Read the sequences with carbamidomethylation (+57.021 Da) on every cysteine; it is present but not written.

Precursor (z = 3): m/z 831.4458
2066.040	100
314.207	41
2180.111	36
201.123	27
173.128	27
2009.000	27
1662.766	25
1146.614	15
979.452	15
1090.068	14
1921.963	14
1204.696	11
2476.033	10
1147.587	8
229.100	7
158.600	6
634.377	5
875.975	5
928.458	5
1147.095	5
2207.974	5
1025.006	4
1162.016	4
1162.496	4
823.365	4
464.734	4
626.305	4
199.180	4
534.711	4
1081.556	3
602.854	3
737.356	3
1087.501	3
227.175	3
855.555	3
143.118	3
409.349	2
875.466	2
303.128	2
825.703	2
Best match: SILLGSGDSEVTEPDHPVLASIKK
Match probability: 90%
Other candidates: -
Mods: none | Monoisotopic mass: 2491.3170 Da | Mass error: -0.6 ppm | Share of listed intensity explained: 64% | Backbone bonds with an ion: 8 of 23 | Source protein: Zinc finger and BTB domain-containing protein 2 (ZBTB2, Q8N680) | Location: 483-506 | Taxon: Homo sapiens | Measured neutral mass: 2491.316 Da | Order not fixed by the main ion series: S1-I2, G7-D8, S9-E13, P14-H16, P17-K24
Fragment matches:
173.128 a2
199.180 internal-IL-CO
201.123 b2
227.175 internal-IL
314.207 b3
602.854 y11++
855.555 y8
875.466 y16++
1025.006 y20-NH3++
1081.556 y21-NH3++
1090.068 y21++
1146.614 y22++
1204.696 y11
1921.963 y18
2009.000 y19
2066.040 y20

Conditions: Sample species: Homo sapiens. Proteins were subjected to digestion with trypsin. Instrument: Q Exactive Plus. Fragments with a clear isotope pattern were recalculated as singly charged ions.